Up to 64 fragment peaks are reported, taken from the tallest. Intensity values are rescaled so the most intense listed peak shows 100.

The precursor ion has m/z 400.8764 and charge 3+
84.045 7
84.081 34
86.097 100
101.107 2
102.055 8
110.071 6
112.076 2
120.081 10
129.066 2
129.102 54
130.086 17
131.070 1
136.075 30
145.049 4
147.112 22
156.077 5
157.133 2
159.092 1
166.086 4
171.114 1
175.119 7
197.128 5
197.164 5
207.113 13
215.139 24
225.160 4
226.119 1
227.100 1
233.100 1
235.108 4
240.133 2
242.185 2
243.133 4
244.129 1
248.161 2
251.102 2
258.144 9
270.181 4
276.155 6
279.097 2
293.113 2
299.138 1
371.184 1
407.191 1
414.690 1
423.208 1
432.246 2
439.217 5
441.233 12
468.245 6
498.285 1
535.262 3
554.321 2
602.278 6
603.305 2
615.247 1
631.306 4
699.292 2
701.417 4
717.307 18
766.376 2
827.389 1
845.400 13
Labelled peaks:
y1 +K	147.112
y2 +E	276.155
y3 +Y	439.217
y4 +Y	602.278
y5 +D	717.307
y6 +K	845.400
y6++	423.208
b2 +IE	243.133
y1-H2O	129.102
y1-NH3	130.086
y2-H2O	258.144
y5-H2O	699.292
y6-H2O	827.389
y6-NH3++	414.690
y8-H2O++	535.262
a2	215.139
internal-IK	242.185
internal-KD	244.129
internal-DY-CO	251.102
internal-DY	279.097
internal-YE	293.113
internal-KDY	407.191
E-H2O immonium	84.045
K-NH3 immonium	84.081
L/I immonium	86.097
K immonium	101.107
E immonium	102.055
Y immonium	136.075
Putative IDs:
1. IEIKDYYEK - 0.99
PTMs: none | Elemental formula: C56H85N11O18 | Mass error: -0.0 ppm | Bonds covered: 7 of 8 | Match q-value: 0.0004 | Neutral mass: 1199.607 Da | Stretches of unproven order: I1-E2

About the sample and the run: Enzyme: trypsin. Run on Q Exactive Plus.